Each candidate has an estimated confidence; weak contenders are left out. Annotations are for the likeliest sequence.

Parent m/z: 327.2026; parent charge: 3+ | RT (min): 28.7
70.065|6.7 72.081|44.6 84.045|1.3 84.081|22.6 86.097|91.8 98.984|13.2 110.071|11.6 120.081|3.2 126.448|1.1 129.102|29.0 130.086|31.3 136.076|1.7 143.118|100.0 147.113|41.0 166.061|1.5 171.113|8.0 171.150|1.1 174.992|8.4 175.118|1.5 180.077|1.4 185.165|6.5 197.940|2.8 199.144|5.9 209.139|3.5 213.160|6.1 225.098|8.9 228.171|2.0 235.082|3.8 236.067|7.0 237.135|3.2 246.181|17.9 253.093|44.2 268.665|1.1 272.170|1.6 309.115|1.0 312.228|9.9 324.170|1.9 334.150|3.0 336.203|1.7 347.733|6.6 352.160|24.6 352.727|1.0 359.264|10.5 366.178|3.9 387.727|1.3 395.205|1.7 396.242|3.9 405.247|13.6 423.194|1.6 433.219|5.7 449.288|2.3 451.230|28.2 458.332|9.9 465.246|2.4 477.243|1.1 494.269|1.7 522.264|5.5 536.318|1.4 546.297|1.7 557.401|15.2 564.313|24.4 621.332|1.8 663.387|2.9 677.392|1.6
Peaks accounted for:
  147.113 y1+
  246.181 y2+
  359.264 y3+
  458.332 y4+
  557.401 y5+
  347.733 y6++
  405.247 y7++
  171.113 b2+
  423.194 b4+
  522.264 b5+
  621.332 b6+
  129.102 y1-H2O+
  130.086 y1-NH3+
  228.171 y2-H2O+
  396.242 y7-H2O++
  143.118 a2+
  395.205 a4+
  494.269 a5+
  171.150 internal-VV-CO
  185.165 internal-VL-CO
  199.144 internal-VV
  209.139 internal-HV-CO
  213.160 internal-VL
  225.098 internal-DH-CO
  237.135 internal-HV
  253.093 internal-DH
  312.228 internal-VVL
  336.203 internal-HVV
  352.160 internal-DHV
  366.178 internal-LDH
  449.288 internal-HVVL
  451.230 internal-DHVV
  465.246 internal-LDHV
  72.081 imm(V)
  84.081 imm(K-NH3)
  86.097 imm(L/I)
  110.071 imm(H)
Ranked matches: {"GLDHVVLVK": "secure"}
Modified residues: none; Molecular formula: C45H78N12O12; Calculated monoisotopic mass: 978.5862 Da; Precursor error: -0.2 ppm; Matched intensity: 86%; Bond coverage: 7 of 8; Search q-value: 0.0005; Neutral mass: 978.586 Da; Residues whose order the peaks leave open: G1-L2

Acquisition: Sample from Sordaria macrospora. Experimental condition: strain: R19027 (wild type); genotype: wild type; genome: PRJNA391581; material: mycelium; time: 7 days; medium: BMM liquid medium; method: trypsin digestion, pH 8. Protease: trypsin.